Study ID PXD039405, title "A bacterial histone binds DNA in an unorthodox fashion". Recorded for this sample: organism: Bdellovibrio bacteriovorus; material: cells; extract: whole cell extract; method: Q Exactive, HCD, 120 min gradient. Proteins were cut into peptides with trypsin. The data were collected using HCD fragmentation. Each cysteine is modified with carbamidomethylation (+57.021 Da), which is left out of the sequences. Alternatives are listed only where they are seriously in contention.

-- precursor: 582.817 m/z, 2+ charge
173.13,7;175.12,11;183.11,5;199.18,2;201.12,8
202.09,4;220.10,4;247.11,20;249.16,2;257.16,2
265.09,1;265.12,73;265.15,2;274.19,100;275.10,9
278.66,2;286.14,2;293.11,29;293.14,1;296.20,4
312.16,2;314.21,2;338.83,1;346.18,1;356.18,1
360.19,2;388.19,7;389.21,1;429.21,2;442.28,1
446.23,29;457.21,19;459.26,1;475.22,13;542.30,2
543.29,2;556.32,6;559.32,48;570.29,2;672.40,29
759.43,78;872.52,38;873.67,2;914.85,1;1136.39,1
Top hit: EYLSLIGDVR 99%
Formula: C52H85N13O17; Monoisotopic mass: 1163.6186 Da; Intensity explained: 86%; From protein: Restriction endonuclease type I HsdR N-terminal domain-containing protein (Bd2673, Q6MJU5); Precursor neutral mass: 1163.619 Da
Assigned peaks: 173.13 int. LS-CO, 175.12 y1, 183.11 int. LS-H2O, 201.12 int. LS, 257.16 y2-NH3, 265.12 a2, 274.19 y2, 275.10 b2-H2O, 286.14 int. IGD, 293.11 b2, 296.20 int. LSL-H2O, 314.21 int. LSL, 388.19 b3-H2O, 389.21 y3, 429.21 y4-NH3, 446.23 y4, 475.22 b4-H2O, 559.32 y5, 672.40 y6, 759.43 y7, 872.52 y8